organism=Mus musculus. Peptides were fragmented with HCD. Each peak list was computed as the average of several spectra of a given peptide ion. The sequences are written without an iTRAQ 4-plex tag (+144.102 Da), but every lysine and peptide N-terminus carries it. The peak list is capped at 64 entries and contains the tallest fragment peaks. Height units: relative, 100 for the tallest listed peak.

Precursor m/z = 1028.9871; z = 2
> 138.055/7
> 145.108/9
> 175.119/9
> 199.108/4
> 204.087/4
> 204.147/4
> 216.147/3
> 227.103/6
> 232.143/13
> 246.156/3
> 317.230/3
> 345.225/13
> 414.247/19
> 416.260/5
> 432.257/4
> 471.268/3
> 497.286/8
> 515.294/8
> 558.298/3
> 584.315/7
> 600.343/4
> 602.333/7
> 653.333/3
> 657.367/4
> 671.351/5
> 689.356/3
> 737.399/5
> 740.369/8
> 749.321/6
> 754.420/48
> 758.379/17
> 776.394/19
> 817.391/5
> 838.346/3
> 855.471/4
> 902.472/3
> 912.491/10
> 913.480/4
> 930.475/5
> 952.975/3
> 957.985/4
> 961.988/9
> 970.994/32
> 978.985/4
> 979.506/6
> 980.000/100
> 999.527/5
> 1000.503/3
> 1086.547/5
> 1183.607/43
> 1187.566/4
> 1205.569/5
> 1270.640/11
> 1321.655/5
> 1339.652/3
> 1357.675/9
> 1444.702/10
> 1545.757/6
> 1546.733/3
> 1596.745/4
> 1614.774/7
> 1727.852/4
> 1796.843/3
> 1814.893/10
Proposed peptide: SLS[Phospho]TSSSPSSGTPGPSGLAR (confidence 75%); or SLST[Phospho]SSSPSSGTPGPSGLAR (confidence 20%)
Protein: Myocardin-related transcription factor A (Mrtfa, Q8K4J6) | Position in protein: 349-368
What each peak is (top candidate):
145.108: cleaved tag
175.119: y1
199.108: int. TP
204.147: a1
232.143: b1
246.156: y2
317.230: a2
345.225: b2
414.247: b3-98
416.260: y4
515.294: b4-98
600.343: y6
602.333: b5-98
657.367: y7
689.356: b6-98
737.399: y8-17
754.420: y8
776.394: b7-98
855.471: y9
912.491: y10
913.480: y10 iso1
980.000: prec-98^2+
999.527: y11
1086.547: y12
1183.607: y13
1205.569: b12-98
1270.640: y14
1339.652: y15-18
1357.675: y15
1444.702: y16
1545.757: y17
1614.774: y18-98
1727.852: y19-98